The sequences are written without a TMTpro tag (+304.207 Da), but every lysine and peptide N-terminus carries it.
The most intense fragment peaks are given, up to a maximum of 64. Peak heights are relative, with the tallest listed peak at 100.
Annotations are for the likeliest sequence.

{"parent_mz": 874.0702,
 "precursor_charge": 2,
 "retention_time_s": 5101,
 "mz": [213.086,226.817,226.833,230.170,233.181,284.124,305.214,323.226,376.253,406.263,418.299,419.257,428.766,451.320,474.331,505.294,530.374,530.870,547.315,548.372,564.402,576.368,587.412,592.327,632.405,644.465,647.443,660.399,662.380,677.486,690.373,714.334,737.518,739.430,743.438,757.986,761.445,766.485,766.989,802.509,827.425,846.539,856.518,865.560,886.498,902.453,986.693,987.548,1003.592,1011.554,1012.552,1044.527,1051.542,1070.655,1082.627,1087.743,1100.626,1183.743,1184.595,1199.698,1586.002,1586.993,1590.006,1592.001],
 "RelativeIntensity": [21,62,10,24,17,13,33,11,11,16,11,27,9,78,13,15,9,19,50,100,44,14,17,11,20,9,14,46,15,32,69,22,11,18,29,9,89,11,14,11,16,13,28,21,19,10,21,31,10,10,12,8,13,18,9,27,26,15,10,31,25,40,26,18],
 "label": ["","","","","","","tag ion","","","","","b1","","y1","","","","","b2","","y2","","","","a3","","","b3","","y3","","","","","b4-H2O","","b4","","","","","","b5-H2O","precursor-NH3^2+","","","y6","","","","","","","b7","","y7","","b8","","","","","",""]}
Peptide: NQITLPVILK
Assignment confidence: almost certain
Molecular formula: C69[13C]14H145N15[15N]4O20
Observed mass: 1746.126 Da
Residues whose order the peaks leave open: L5-V7
Probable co-eluting peptide: AEGQPDAAM[+15.9949]EDGDALIFMNFR, 3+, precursor 873.41. Ions: 505.294 [b2]; 690.373 [b4]; 714.334 [y5]; 827.425 [y6]; 902.453 [b6]; 1044.527 [b8]

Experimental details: Protease: trypsin. The mass spectrometer was Orbitrap Fusion Lumos.